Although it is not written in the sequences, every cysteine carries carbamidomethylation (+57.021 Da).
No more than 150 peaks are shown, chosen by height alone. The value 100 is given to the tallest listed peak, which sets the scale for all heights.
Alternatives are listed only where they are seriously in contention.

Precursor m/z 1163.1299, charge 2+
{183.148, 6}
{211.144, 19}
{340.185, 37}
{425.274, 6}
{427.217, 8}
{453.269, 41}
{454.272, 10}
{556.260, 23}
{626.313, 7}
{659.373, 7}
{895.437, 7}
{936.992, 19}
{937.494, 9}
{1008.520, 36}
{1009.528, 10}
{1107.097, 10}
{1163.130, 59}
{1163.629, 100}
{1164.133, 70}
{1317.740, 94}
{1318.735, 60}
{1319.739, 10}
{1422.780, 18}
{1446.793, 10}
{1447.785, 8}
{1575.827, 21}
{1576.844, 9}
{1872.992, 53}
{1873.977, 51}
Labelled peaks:
626.31	y6
1317.74	y13
659.37	y13^2+
1446.79	y14
1575.83	y15
1872.99	y18
936.99	y18^2+
211.14	b2
453.27	b4
1008.52	b9
183.15	a2
425.27	a4
1163.13	precursor^2+
340.19	internal-PLE
427.22	internal-LEPS
556.26	internal-PSLEE
454.27	b4 M+1
937.49	y18^2+ M+1
1009.53	b9 M+1
1163.63	precursor^2+ M+1
1164.13	precursor^2+ M+2
1318.74	y13 M+1
1319.74	y13 M+2
1447.79	y14 M+1
1576.84	y15 M+1
Leading candidate: IPLEPSLEEPPSILALSSASFK (prob. 0.90)
Modifications: none
Molecular formula: C107H173N23O34
Matched intensity: 90%
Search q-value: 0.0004
Protein's organism: Nezara viridula
Residues the ladder does not order: I1-P2, L3-E4, P5-L7, P10-L16, S17-K22

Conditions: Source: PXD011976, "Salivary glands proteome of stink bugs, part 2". The sample derives from Nezara viridula. Experimental condition: material: salivary glands; sex and stage: mature female; extract: soluble protein extract, trypsin digest. The digesting enzyme was trypsin. Instrument for these spectra: Q Exactive Plus.